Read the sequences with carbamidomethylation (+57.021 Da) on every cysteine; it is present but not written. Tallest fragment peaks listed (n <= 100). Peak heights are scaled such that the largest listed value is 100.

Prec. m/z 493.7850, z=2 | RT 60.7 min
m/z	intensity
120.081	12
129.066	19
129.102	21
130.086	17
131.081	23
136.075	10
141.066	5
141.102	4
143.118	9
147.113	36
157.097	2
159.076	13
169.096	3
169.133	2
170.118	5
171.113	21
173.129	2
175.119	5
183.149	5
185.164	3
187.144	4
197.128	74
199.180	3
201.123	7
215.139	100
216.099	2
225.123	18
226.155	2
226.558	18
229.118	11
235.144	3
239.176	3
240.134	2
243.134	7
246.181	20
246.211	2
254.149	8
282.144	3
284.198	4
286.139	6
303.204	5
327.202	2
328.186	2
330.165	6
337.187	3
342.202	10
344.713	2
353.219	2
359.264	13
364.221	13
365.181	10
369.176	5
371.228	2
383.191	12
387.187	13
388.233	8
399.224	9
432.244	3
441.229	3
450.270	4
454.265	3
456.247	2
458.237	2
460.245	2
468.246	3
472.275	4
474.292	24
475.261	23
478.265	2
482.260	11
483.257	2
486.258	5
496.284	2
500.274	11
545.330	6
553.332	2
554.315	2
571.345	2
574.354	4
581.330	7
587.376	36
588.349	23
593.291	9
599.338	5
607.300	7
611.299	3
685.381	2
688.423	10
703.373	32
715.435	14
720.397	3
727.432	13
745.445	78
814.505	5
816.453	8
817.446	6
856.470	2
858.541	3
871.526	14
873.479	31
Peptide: LGLDLSGGVR, very high, 99%
Modifications: none
Formula: C42H75N13O14
Calculated monoisotopic mass: 985.5556 Da
Bond coverage: 7 of 9
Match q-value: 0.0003
Order taken from the database: G7-V9
Peak annotations: y1 175.119 | y4 388.233 | y5 475.261 | y6 588.349 | y7 703.373 | y8 816.453 | y9 873.479 | b2 171.113 | b3 284.198 | b4 399.224 | b6 599.338 | y5-NH3 458.237 | b6-H2O 581.330 | a2 143.118 | a4 371.228 | a6 571.345
Another precursor seems to contribute: IGVGIIEGVK, charge 2, m/z 492.81; its peaks: y1 147.113 | y2 246.181 | y3 303.204 | b4 327.202 | y4 432.244 | y5 545.330 | y7 715.435 | y8 814.505 | y9 871.526

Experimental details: Taxonomy: Fervidobacterium pennivorans DSM 9078. Conditions of this sample: strain: DSM 9078; genome: CP003260. Proteins were digested with trypsin. Spectra from Orbitrap Exploris 480.